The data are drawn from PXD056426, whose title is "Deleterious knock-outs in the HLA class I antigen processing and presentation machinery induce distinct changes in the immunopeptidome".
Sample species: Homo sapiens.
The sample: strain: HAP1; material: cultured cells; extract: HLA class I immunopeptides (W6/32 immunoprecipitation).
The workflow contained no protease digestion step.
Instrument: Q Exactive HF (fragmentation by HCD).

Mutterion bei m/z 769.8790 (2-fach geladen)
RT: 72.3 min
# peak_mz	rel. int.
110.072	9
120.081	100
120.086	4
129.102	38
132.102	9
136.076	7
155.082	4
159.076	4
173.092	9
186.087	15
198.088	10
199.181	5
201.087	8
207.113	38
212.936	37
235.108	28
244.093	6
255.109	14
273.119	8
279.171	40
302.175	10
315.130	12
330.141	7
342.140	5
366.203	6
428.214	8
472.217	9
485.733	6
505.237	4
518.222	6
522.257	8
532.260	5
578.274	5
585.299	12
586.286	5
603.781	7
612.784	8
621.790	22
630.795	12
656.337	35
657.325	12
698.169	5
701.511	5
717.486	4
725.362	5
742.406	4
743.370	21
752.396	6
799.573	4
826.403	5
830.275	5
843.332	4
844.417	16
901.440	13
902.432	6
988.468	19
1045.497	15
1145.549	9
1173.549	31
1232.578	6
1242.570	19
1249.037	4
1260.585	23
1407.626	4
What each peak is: 132.102 -> y1 | 279.171 -> y2 | 366.203 -> y3 | 201.087 -> b2 | 472.217 -> b4 | 585.299 -> b5 | 656.337 -> b6 | 743.370 -> b7 | 844.417 -> b8 | 901.440 -> b9 | 988.468 -> b10 | 1045.497 -> b11 | 1173.549 -> b12 | 1260.585 -> b13 | 630.795 -> b13 2+ | 725.362 -> b7-H2O | 826.403 -> b8-H2O | 485.733 -> b10-H2O 2+ | 578.274 -> b12-H2O 2+ | 1242.570 -> b13-H2O | 621.790 -> b13-H2O 2+ | 173.092 -> a2 | 1145.549 -> a12 | 159.076 -> internal-AS | 186.087 -> internal-GQ | 207.113 -> internal-SF-CO | 235.108 -> internal-SF | 255.109 -> internal-SGQ-H2O | 273.119 -> internal-SGQ | 330.141 -> internal-GSGQ | 120.081 -> imm. F
Proposed sequence: AEDRLASTGSGQSFL (very strong)
Explained intensity: 68%
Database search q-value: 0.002
Organism: Homo sapiens